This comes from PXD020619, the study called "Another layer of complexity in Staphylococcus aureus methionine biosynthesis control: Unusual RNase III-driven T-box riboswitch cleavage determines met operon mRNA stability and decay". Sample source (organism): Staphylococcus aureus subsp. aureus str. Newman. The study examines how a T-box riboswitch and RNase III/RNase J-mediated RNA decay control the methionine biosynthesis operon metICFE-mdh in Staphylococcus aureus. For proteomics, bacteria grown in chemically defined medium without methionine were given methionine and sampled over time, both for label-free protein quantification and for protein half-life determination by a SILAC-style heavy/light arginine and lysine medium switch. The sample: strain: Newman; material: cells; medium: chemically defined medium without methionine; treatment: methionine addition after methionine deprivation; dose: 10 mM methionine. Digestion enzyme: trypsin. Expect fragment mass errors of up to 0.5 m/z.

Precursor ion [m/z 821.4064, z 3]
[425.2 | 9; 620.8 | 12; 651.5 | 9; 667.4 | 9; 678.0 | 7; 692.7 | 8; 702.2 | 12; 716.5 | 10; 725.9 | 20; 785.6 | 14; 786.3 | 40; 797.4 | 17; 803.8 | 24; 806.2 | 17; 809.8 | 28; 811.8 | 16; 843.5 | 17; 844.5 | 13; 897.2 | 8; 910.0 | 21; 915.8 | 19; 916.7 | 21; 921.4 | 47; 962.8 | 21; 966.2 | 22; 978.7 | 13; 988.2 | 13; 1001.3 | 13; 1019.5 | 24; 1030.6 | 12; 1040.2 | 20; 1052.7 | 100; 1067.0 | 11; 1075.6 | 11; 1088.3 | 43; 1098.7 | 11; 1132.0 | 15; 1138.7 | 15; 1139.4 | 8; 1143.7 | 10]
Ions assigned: [(921.4, "y15^2"), (1052.7, "y17^2 +YV"), (702.2, "y17^3"), (1088.3, "y18^2 +A"), (725.9, "y18^3"), (1132.0, "y19^2 +S"), (988.2, "b17^2")]
Best match: ISSAYVAQYDSEDK(+8.01)R(+10.01)QDVSFK(+8.01), highly likely, 85%
Formula: C88[13C]18H162N20[15N]8O38
Theoretical neutral mass: 2461.1971 Da
Precursor error: +0.1 ppm
Share of listed intensity explained: 33%
Precursor neutral mass: 2461.197 Da